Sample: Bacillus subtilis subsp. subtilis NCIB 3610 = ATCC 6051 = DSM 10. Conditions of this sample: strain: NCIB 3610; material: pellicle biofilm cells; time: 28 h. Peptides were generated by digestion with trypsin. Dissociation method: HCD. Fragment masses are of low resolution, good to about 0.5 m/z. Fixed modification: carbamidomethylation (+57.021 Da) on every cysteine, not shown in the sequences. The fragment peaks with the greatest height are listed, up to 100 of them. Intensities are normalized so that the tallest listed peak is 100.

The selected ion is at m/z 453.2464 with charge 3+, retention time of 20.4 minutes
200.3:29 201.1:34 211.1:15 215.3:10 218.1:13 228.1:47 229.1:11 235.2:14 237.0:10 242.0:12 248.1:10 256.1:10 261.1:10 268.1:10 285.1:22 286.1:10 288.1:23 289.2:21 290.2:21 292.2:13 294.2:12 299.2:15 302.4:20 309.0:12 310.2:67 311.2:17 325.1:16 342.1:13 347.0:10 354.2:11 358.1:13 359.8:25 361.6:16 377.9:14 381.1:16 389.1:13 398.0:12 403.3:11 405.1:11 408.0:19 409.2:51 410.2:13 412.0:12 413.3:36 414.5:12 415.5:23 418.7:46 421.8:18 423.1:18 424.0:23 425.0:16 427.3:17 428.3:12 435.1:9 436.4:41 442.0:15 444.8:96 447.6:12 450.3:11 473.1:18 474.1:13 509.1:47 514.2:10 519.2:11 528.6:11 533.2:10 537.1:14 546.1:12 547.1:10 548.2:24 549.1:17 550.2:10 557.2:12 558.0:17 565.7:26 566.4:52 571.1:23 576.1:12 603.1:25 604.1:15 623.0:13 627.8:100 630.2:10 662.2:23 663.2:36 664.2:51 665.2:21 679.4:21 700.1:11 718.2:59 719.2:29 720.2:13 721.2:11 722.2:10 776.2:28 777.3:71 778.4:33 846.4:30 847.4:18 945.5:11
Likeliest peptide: NLNAVKN[+0.9840]GHVYK (95%)
PTMs: deamidation on N7
Precursor mass error: +1.7 ppm
Share of listed intensity explained: 22%
Source protein: Iron(3+)-hydroxamate-binding protein FhuD (fhuD, P37580)
Location: 277-288
Organism: Bacillus subtilis
Marked peaks: y2 at 310.2 | y3 at 409.2 | y6 at 718.2 | y6++ at 359.8 | y7 at 846.4 | y7++ at 424.0 | y8 at 945.5 | y9++ at 509.1 | b2 at 228.1 | b3 at 342.1 | b4 at 413.3 | y3 iso1 at 410.2 | b4 iso1 at 414.5 | y6 iso1 at 719.2 | y7 iso1 at 847.4